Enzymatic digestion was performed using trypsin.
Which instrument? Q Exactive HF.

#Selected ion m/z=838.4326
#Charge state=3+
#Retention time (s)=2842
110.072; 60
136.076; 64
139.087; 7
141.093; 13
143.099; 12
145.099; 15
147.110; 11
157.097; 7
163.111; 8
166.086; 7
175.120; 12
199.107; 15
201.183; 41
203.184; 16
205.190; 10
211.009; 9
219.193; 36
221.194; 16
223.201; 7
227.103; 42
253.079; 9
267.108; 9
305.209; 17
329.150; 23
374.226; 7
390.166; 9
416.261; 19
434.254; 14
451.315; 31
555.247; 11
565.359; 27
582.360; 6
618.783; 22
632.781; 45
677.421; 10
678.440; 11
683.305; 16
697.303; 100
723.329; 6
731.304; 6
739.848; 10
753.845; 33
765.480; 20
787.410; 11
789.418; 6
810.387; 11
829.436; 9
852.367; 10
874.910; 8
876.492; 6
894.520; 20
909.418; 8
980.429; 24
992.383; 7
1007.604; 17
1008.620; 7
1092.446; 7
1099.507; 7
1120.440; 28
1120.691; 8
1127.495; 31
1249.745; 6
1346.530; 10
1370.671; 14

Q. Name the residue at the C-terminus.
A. Lysine, written K.

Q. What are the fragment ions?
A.
y1 +K[iTRAQ8plex] 451.315
y2 +N 565.359
y3 +I 678.440
y4 +S 765.480
y5 +E 894.520
y6 +I 1007.604
y7 +I 1120.691
y8 +E 1249.745
b1 +[iTRAQ8plex]-E 434.254
b3 +C[Carbamidomethyl]E 723.329
b4 +E 852.367
b5 +Q 980.429
b6 +F 1127.495
b7(2+) +H 632.781
b8(2+) +E 697.303
b9(2+) +I 753.845
b10(2+) +I 810.387
b11(2+) +E 874.910
b12-H2O(2+) 909.418
a6 1099.507
internal HE 267.108
imm. H 110.072

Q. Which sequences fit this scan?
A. [iTRAQ8plex]-EC[Carbamidomethyl]EEQFHEIIESINK[iTRAQ8plex]
How sure: 0.99

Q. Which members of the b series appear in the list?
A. b1, b3, b4, b5, b6, b7, b8, b9, b10 and b11.

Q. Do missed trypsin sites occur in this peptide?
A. Zero.